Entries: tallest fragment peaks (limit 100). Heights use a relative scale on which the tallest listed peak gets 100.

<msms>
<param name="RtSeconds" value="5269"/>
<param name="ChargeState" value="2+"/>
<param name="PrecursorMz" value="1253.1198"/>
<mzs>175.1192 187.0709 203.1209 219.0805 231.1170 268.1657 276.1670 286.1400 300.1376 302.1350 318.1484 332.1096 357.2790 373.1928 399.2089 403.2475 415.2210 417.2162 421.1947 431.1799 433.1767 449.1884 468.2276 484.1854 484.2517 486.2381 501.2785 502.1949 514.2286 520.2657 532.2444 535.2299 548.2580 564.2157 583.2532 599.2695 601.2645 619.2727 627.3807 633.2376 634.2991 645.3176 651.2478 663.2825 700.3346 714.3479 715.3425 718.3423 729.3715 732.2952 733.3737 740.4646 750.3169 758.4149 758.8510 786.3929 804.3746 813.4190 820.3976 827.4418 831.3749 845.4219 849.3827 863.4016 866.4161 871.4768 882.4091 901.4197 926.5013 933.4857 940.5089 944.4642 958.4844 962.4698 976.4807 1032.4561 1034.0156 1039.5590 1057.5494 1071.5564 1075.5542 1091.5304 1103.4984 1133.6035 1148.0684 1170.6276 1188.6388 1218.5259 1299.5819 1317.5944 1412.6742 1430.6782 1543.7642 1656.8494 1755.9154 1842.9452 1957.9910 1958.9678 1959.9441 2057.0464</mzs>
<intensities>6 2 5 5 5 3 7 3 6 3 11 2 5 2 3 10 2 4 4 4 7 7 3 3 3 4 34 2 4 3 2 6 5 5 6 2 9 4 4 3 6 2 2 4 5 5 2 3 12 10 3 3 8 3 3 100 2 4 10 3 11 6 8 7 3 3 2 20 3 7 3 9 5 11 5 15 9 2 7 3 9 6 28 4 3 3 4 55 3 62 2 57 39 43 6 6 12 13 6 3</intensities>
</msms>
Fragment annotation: 175.1192 [y1] | 276.1670 [y2] | 501.2785 [y4] | 729.3715 [y6] | 786.3929 [y7] | 901.4197 [y8] | 1032.4561 [y9] | 1103.4984 [y10] | 1218.5259 [y11] | 1317.5944 [y12] | 1430.6782 [y13] | 1543.7642 [y14] | 1656.8494 [y15] | 1755.9154 [y16] | 1842.9452 [y17] | 1957.9910 [y18] | 2057.0464 [y19] | 231.1170 [b2] | 318.1484 [b3] | 449.1884 [b4] | 548.2580 [b5] | 663.2825 [b6] | 750.3169 [b7] | 849.3827 [b8] | 962.4698 [b9] | 1075.5542 [b10] | 1188.6388 [b11] | 484.2517 [y4-NH3] | 1299.5819 [y12-H2O] | 1412.6742 [y13-H2O] | 300.1376 [b3-H2O] | 431.1799 [b4-H2O] | 831.3749 [b8-H2O] | 944.4642 [b9-H2O] | 1057.5494 [b10-H2O] | 1170.6276 [b11-H2O] | 203.1209 [a2] | 421.1947 [a4] | 520.2657 [a5] | 187.0709 [internal-DA] | 219.0805 [internal-MS] | 286.1400 [internal-VDA] | 302.1350 [internal-VDS] | 415.2210 [internal-DSVL] | 433.1767 [internal-SMVD] | 1958.9678 [y18 iso1] | 1959.9441 [y18 iso2]
ID: VMSMVDSVLLLVDAMDGPMPQTR (confidence 0.99)
Formula: C106H181N27O34S4
Calculated monoisotopic mass: 2504.2147 Da
Intensity explained: 75%
Cleavages seen: 19 of 22
Protein: Large ribosomal subunit assembly factor BipA (typA, A0A6L9JPV0)
Order not shown by the fragments: V1-M2, P18-M19, P20-Q21

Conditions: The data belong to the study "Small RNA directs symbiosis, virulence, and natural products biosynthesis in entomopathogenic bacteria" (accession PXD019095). Sampled organism(s): Photorhabdus laumondii. Proteins were proteolysed with trypsin. Spectra from Q Exactive.